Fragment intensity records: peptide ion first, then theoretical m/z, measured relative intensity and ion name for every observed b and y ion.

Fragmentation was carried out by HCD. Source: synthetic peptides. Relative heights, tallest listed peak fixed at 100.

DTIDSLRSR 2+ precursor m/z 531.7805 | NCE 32
175.119:34 [y1] 217.082:20 [b2] 262.151:9 [y2] 266.172:4 [y4 2+] 309.688:88 [y5 2+] 330.166:3 [b3] 367.201:6 [y6 2+] 423.743:9 [y7 2+]
445.193:3 [b4] 474.267:100 [y8 2+] 618.368:6 [y5] 733.395:14 [y6] 801.410:8 [b7] 846.479:4 [y7] 888.442:10 [b8]

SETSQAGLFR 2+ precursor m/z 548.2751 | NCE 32
175.119:10 [y1] 217.082:61 [b2] 318.130:14 [b3] 322.187:17 [y2] 346.198:3 [y6 2+] 435.271:7 [y3] 492.293:48 [y4] 563.330:73 [y5]
604.257:3 [b6] 691.389:46 [y6] 778.421:64 [y7] 879.468:100 [y8]

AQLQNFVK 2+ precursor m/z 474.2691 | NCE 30
147.113:16 [y1] 200.103:56 [b2] 246.181:7 [y2] 313.187:5 [b3] 374.721:1 [y6 2+] 393.250:6 [y3] 507.293:20 [y4] 555.289:1 [b5]
635.351:25 [y5] 702.357:1 [b6] 748.435:100 [y6] 876.494:3 [y7]

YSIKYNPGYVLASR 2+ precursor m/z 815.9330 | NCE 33
175.119:4 [y1] 251.103:6 [b2] 262.151:3 [y2] 333.188:3 [y3] 431.743:1 [y8 2+] 446.272:4 [y4] 545.341:4 [y5] 634.343:2 [y11 2+]
655.345:1 [b5] 708.404:1 [y6] 765.425:6 [y7] 769.388:4 [b6] 862.478:100 [y8] 1267.679:13 [y11]

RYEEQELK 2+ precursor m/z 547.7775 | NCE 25
147.113:50 [y1] 260.197:54 [y2] 320.172:2 [b2] 353.661:4 [b5 2+] 389.239:6 [y3] 418.183:16 [b6 2+] 449.214:7 [b3] 474.725:2 [b7 2+]
517.298:10 [y4] 578.257:20 [b4] 646.341:5 [y5] 706.315:18 [b5] 835.358:100 [b6] 948.442:74 [b7]

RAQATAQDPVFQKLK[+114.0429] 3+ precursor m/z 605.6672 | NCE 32
228.146:1 [b2] 261.156:13 [y1] 264.648:2 [b5 2+] 300.167:2 [b6 2+] 356.204:6 [b3] 364.196:2 [b7 2+] 374.240:14 [y2] 389.235:3 [y5 2+]
421.709:8 [b8 2+] 427.241:9 [b4] 470.236:10 [b9 2+] 487.295:14 [y7 2+] 502.335:25 [y3] 519.770:1 [b10 2+] 528.289:24 [b5] 599.326:32 [b6]
630.393:10 [y4] 727.385:22 [b7] 777.462:55 [y5] 842.411:100 [b8] 876.530:10 [y6] 939.464:2 [b9] 973.583:20 [y7] 1038.533:10 [b10]
1088.610:3 [y8] 1185.601:1 [b11]

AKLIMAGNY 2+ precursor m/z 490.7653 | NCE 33
182.081:100 [y1] 200.139:48 [b2] 296.124:21 [y2] 313.223:42 [b3] 353.146:10 [y3] 424.183:8 [y4] 426.307:45 [b4] 555.223:8 [y5]
557.348:32 [b5] 628.385:20 [b6] 685.407:15 [b7] 799.449:15 [b8]

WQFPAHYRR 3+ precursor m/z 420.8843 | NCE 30
175.119:33 [y1] 315.145:7 [b2] 316.175:7 [y4 2+] 351.693:5 [y5 2+] 400.220:84 [y6 2+] 473.754:100 [y7 2+] 494.283:7 [y3] 537.783:56 [y8 2+]
631.342:3 [y4] 702.379:2 [y5] 799.432:7 [y6]

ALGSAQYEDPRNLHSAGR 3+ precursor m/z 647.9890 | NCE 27
185.128:14 [b2] 242.150:4 [b3] 329.182:2 [b4] 390.210:1 [y4] 400.219:2 [b5] 504.278:100 [y9 2+] 527.268:1 [y5] 528.278:2 [b6]
561.792:2 [y10 2+] 626.313:5 [y11 2+] 691.341:2 [b7] 707.845:16 [y12 2+] 708.349:10 [b13 2+] 771.874:17 [y13 2+] 807.393:19 [y14 2+] 850.909:11 [y15 2+]
879.419:89 [y16 2+] 935.411:9 [b9] 1007.549:3 [y9]

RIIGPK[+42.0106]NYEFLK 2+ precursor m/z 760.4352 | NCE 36
147.113:49 [y1] 260.197:28 [y2] 270.192:7 [b2] 354.232:10 [b6 2+] 383.277:30 [b3] 407.265:15 [y3] 411.253:13 [b7 2+] 440.298:13 [b4]
492.785:32 [b8 2+] 536.308:5 [y4] 537.351:4 [b5] 557.306:4 [b9 2+] 699.371:2 [y5] 707.456:27 [b6] 813.414:4 [y6] 821.499:53 [b7]
984.562:21 [b8] 1113.605:100 [b9] 1137.594:4 [y9] 1250.678:1 [y10] 1260.674:41 [b10] 1373.758:12 [b11]

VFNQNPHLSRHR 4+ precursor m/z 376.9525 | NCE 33
175.119:46 [y1] 247.144:4 [b2] 269.156:1 [y6 3+] 278.159:5 [y4 2+] 301.507:7 [y7 3+] 312.178:10 [y2] 334.701:16 [y5 2+] 361.187:1 [b3]
403.231:23 [y6 2+] 451.757:100 [y7 2+] 508.778:35 [y8 2+] 555.311:7 [y4] 572.808:28 [y9 2+] 629.829:32 [y10 2+] 668.395:5 [y5] 805.454:2 [y6]
902.507:2 [y7]